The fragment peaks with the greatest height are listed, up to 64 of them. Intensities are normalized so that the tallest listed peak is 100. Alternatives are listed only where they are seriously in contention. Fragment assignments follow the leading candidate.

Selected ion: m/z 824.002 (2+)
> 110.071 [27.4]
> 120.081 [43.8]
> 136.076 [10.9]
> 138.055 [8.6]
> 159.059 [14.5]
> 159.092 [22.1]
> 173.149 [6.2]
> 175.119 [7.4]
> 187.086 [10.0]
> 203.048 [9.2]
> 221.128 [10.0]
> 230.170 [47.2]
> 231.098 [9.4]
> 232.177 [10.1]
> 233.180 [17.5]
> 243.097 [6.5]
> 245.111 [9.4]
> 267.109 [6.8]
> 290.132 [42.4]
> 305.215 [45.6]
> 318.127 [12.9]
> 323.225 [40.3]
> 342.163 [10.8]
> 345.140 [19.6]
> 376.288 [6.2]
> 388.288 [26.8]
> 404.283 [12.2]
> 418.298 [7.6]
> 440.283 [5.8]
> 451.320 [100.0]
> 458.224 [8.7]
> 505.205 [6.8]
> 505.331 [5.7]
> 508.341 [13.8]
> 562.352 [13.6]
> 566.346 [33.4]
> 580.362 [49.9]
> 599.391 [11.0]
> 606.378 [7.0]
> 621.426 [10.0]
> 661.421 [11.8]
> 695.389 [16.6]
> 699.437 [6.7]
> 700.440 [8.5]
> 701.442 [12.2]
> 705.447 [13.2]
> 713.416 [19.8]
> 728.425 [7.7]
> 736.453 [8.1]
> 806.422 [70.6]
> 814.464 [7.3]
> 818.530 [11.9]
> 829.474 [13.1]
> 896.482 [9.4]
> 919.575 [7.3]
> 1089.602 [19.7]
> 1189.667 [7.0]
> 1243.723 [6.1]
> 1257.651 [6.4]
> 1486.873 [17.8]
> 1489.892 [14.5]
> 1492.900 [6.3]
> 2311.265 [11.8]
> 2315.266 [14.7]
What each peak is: Y immonium (136.08), intact tag (305.22), a1 (376.29), b1 (404.28), y1 (451.32), b2 (505.33), b3 (606.38), b4 (705.45), y3 (728.43), b5 (818.53), y4 (829.47), b6 (919.58), y8 (1243.72)
Sequence: (tmtpro)-VTTVITYNK(tmtpro) (high)
Mods: a TMTpro tag on the N-terminus and a TMTpro tag on K9 | Chemical formula: C63[13C]14H129N13[15N]4O21 | Share of listed intensity explained: 23% | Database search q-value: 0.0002

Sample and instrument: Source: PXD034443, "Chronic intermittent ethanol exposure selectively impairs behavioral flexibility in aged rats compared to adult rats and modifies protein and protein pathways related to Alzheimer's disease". The biological source of the sample is Rattus norvegicus. The sample: material: hippocampus; time: young adult (8 weeks old at start); tmt mix: ethanol gavage and water gavage rats; fraction: 16. The protease used was trypsin. Instrument for these spectra: Q Exactive HF.